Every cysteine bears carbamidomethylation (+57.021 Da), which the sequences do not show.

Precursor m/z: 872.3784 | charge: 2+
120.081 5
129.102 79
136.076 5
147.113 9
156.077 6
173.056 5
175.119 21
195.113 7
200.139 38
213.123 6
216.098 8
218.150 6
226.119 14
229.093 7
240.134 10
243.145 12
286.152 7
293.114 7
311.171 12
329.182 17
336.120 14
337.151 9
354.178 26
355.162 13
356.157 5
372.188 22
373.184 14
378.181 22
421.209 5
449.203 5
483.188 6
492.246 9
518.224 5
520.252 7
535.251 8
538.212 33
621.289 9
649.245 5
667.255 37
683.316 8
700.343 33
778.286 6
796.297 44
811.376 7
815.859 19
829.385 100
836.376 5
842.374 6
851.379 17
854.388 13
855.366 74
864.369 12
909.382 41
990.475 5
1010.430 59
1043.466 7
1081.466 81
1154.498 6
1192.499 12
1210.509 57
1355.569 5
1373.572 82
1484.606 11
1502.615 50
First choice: [Acetyl]-AKEYEATLEECCAK 99%
Mods: acetylation on the N-terminus | Calculated monoisotopic mass: 1742.7491 Da | Intensity explained: 55% | Neutral mass: 1742.742 Da | Stretches of unproven order: none
Ions assigned: 1373.572 is y11, 1081.466 is y9, 129.102 is y1-18, 1010.430 is y8, 1210.509 is y10, 1502.615 is y12, 796.297 is y6, 909.382 is y7, 200.139 is y2-18, 667.255 is y5, 538.212 is y4, 378.181 is y3, 815.859 is y13^2, 1192.499 is y10-18, 1484.606 is y12-18, 147.113 is y1, 293.114 is int. EY, 218.150 is y2, 778.286 is y6-18, 649.245 is y5-18, 136.076 is immonium Y, 421.209 is int. KEY, 1355.569 is y11-18

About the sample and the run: Sample origin: Borreliella burgdorferi. Experimental condition: run type: fraction series; strain: B31-5A4; extract: total proteome, high pH reversed-phase fractionation; fraction: fraction 7.